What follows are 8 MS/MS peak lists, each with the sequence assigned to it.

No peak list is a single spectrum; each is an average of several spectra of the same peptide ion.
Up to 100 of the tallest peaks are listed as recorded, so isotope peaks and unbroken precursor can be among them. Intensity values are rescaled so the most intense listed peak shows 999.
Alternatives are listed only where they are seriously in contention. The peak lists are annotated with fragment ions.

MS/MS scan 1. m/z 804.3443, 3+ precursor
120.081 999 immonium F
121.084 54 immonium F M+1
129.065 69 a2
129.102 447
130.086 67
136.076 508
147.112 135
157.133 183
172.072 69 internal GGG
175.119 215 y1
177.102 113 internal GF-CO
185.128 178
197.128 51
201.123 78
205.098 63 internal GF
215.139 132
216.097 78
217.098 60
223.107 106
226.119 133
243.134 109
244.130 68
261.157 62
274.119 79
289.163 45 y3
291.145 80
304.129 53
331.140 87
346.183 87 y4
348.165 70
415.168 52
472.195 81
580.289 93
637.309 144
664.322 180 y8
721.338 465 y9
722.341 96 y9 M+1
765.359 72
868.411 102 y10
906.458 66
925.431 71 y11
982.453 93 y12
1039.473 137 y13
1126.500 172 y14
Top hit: (+42.01)-GGGFGGGSGFGGGSGFSGGGFGGGGFGGGR - 90%
Cleavages seen: 10 of 29

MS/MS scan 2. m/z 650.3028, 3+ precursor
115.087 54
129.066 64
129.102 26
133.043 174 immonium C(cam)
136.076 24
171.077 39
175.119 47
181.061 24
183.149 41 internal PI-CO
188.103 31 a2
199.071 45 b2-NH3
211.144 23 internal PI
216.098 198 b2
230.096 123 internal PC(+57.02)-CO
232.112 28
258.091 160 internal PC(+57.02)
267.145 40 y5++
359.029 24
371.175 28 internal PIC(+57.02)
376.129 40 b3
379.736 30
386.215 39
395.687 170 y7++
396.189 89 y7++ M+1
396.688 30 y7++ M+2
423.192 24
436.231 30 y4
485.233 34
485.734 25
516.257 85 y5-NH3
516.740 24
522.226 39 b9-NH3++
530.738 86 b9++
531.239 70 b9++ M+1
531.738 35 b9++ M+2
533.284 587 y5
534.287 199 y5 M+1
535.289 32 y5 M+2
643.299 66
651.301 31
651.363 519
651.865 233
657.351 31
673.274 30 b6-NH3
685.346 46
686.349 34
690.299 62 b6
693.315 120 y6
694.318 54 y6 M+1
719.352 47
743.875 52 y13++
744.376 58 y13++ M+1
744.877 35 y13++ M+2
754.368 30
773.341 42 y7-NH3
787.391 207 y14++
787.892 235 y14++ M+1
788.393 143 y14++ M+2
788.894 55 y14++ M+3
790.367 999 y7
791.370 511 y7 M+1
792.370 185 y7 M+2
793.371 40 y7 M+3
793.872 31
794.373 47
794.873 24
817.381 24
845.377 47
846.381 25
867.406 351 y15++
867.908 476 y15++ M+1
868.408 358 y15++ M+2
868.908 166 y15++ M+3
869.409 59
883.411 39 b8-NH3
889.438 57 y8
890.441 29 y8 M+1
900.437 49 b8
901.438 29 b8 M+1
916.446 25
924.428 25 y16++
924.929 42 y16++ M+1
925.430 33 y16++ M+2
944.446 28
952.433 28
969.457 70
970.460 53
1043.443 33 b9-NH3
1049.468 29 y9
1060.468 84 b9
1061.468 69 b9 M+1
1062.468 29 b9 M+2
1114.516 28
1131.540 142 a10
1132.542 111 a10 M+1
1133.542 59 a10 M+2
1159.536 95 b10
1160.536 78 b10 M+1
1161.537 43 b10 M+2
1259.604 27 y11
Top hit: TNC(+57.02)SARPIC(+57.02)VPC(+57.02)PGGRF - 99%
Cleavages seen: 11 of 16

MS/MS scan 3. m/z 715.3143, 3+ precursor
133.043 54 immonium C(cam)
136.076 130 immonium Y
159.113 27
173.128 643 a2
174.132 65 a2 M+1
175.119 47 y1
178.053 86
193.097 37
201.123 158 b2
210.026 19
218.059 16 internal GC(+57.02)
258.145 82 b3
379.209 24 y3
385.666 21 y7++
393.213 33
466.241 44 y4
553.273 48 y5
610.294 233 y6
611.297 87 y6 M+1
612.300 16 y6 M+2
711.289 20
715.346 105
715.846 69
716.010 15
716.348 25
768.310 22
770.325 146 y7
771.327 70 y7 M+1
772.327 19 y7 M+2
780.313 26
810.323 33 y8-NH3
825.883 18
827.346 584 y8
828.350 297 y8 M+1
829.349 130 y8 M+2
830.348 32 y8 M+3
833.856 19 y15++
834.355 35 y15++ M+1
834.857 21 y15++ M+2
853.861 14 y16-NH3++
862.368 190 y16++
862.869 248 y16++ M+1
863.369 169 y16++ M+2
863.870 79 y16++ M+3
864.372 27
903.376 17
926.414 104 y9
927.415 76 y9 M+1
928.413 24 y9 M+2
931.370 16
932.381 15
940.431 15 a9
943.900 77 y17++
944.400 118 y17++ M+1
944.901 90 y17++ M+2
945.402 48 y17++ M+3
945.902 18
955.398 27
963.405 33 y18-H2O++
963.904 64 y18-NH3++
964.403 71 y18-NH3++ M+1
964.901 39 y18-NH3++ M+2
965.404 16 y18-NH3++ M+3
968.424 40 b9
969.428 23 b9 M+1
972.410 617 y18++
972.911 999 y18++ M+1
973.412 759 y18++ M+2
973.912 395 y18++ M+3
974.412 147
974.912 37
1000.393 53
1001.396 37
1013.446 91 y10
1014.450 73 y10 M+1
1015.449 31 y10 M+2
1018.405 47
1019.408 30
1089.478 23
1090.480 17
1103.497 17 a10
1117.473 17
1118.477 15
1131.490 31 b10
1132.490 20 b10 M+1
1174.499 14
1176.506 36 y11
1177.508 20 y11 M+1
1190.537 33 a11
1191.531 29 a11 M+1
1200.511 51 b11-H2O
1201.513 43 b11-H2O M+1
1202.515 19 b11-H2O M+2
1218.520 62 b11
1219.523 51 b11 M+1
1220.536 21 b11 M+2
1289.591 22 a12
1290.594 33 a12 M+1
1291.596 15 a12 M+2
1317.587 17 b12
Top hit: SLGYGSRSC(+57.02)YSVGC(+57.02)GSSGFR - 99%
Cleavages seen: 14 of 19 | Protein's organism: Homo sapiens

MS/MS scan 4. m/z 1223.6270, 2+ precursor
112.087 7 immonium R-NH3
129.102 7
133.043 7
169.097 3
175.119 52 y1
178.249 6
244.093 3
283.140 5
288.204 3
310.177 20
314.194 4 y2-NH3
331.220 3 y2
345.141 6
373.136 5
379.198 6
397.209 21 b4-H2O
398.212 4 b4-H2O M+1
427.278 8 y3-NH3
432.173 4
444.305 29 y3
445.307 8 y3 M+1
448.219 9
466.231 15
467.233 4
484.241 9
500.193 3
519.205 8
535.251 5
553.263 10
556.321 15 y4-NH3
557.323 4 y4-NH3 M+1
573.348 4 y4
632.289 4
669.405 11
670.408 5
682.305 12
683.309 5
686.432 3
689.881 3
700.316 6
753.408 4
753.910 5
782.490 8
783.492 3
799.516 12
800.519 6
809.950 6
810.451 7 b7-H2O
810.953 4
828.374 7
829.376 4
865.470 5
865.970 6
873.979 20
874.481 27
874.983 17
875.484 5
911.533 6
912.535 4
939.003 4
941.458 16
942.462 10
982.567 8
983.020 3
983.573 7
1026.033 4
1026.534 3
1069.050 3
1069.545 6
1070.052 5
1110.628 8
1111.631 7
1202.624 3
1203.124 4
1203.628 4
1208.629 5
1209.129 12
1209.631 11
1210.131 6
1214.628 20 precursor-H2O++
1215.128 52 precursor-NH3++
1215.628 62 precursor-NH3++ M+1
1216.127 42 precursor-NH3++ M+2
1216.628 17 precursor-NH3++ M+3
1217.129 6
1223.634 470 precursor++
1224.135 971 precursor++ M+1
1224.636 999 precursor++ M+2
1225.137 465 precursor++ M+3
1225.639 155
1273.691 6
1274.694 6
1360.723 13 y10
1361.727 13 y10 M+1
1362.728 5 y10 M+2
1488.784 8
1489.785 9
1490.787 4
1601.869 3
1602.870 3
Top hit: TLEAREKEEEMNREKELRR - 90%
Cleavages seen: 5 of 18 | Protein's organism: Homo sapiens

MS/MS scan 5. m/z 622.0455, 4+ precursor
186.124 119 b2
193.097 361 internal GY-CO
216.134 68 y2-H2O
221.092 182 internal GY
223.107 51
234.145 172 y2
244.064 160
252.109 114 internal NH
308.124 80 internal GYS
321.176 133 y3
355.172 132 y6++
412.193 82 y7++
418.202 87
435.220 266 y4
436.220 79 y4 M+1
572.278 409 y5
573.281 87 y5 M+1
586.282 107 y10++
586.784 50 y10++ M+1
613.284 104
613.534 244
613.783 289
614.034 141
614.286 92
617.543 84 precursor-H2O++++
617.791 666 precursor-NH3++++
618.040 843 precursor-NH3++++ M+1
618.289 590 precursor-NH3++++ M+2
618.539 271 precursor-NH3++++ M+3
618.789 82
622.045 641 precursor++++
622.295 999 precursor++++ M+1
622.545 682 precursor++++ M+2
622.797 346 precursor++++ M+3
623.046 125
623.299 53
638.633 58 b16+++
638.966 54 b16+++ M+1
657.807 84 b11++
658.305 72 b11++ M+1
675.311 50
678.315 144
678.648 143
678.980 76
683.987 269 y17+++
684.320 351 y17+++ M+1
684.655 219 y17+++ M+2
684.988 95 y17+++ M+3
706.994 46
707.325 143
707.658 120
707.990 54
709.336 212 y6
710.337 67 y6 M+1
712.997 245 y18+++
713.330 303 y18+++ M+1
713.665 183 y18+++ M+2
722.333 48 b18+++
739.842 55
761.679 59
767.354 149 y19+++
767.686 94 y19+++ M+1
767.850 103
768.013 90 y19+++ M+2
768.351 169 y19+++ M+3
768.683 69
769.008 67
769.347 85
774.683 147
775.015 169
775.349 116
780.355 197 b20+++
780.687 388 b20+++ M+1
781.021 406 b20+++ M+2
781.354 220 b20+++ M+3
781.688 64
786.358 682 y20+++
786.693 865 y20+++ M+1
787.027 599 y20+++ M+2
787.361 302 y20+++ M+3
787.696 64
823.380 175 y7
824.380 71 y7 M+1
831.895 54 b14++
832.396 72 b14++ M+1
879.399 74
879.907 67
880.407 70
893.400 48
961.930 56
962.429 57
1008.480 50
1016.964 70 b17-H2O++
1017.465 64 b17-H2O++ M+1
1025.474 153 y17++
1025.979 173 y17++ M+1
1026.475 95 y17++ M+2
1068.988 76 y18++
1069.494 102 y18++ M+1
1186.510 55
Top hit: KGYSPTHREEEYGKNHHNSSK - 99%
Cleavages seen: 12 of 20 | Protein's organism: Homo sapiens

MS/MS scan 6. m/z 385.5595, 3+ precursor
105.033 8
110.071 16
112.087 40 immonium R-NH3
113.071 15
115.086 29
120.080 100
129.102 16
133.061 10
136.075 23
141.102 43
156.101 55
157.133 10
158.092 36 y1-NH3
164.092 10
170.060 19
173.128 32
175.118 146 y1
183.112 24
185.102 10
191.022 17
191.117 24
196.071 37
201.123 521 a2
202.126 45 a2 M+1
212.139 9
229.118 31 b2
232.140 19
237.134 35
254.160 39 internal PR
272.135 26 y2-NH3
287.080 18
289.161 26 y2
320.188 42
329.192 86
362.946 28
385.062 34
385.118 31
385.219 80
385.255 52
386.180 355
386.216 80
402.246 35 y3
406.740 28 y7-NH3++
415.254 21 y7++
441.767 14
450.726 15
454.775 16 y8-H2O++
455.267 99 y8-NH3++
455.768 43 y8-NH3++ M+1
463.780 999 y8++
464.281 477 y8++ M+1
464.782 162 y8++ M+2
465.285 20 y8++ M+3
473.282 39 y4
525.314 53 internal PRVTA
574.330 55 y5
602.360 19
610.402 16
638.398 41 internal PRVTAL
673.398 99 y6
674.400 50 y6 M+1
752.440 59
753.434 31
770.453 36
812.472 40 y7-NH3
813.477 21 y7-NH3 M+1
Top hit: DIPRVTALNR - 99%
Cleavages seen: 8 of 9 | Protein's organism: Homo sapiens

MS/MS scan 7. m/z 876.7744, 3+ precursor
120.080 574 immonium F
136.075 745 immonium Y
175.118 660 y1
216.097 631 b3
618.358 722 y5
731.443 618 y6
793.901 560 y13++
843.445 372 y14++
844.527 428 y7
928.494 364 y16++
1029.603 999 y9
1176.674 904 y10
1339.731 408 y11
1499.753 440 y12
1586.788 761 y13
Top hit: AGSLNNESGLVSC(+57.02)YFGQLLSKLDR - 99%
Cleavages seen: 12 of 23 | Protein's organism: Homo sapiens

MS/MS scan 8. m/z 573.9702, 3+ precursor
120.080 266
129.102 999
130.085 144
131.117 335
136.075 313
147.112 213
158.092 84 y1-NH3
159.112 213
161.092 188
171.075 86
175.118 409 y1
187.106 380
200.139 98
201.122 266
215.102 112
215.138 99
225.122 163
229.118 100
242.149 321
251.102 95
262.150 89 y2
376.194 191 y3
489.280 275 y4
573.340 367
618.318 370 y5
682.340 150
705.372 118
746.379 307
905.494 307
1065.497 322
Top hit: RKVEM(+15.99)WQKELNSR - 90%
Cleavages seen: 5 of 12 | Protein's organism: Homo sapiens

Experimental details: The sample was obtained from Homo sapiens. Fragmentation mode: HCD.